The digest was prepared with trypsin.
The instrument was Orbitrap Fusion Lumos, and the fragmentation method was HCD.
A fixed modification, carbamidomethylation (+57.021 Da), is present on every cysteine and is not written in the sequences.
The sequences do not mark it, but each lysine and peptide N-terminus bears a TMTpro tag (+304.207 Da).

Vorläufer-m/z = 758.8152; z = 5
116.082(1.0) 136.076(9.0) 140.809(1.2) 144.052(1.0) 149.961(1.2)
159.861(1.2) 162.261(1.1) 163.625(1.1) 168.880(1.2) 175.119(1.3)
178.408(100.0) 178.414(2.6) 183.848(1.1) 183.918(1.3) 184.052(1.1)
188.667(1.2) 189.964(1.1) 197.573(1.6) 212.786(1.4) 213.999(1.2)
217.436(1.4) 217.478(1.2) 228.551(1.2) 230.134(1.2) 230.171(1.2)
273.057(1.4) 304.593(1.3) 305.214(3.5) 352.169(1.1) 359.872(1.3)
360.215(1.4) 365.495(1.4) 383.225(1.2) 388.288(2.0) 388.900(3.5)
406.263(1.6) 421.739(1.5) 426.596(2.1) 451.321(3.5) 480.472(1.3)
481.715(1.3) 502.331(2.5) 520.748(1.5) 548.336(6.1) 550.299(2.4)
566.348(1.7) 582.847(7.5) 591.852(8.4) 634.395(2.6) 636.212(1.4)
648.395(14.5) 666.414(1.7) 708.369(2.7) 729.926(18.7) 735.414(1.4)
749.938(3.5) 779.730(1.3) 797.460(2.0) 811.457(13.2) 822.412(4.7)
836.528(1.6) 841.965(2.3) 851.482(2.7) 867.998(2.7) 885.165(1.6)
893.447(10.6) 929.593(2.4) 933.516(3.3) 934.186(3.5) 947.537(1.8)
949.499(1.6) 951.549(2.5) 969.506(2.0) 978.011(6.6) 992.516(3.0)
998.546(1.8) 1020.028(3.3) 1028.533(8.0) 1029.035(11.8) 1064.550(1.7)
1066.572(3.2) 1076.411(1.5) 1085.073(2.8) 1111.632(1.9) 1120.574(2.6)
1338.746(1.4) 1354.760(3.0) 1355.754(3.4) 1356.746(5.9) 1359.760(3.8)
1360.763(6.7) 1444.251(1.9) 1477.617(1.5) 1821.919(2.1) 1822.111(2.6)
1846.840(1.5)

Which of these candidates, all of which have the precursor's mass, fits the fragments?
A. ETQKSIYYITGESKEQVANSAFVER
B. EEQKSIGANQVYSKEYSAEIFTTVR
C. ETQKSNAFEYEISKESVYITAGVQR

A

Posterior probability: 0.98
Peak identities: 729.926 b7++; 648.395 b6++; 811.457 b8++; 1029.035 y16++ isotope; 893.447 y8; 136.076 immonium Y; 591.852 b5++; 1028.533 y16++; 582.847 b5-H2O++; 978.011 y15++; 548.336 b4++; 822.412 y7; 305.214 tag ion; 933.516 b16+++; 1020.028 y16-NH3++; 992.516 y9; 1085.073 y17++; 708.369 y6; 867.998 b9++; 1120.574 y10; 550.299 y4; 969.506 y15-NH3++; 949.499 y14++; 406.263 a1; 175.119 y1